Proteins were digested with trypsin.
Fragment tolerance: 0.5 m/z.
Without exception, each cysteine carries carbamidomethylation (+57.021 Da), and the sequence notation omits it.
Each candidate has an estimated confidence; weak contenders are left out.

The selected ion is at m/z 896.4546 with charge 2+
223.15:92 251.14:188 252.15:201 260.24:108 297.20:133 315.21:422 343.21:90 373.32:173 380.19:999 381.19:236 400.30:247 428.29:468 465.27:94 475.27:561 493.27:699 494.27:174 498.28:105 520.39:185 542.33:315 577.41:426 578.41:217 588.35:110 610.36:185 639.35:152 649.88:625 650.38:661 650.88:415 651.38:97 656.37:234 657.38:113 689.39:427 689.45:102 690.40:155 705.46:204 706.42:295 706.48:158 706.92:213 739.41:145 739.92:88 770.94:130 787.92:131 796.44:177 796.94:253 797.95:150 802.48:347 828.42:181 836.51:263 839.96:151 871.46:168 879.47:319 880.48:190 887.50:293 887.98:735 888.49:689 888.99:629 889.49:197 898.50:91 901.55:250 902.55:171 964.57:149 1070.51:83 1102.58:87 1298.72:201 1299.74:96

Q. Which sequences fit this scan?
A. LSNINNGDQMQGFLIK [99%]

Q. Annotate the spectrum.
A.
260.24,y2
297.20,b3-H2O
315.21,b3
373.32,y3
400.30,a4
428.29,b4
520.39,y4
542.33,b5
577.41,y5
578.41,y5 13C
639.35,b6-NH3
656.37,b6
657.38,b6 13C
705.46,y6
739.41,y13 2+
796.44,y14 2+
828.42,b8
836.51,y7
839.96,y15 2+
887.50,precursor-H2O 2+
964.57,y8
1070.51,b10-NH3

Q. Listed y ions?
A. y2, y3, y4, y5, y6, y7, y8, y13, y14 and y15.

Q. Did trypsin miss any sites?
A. None were missed.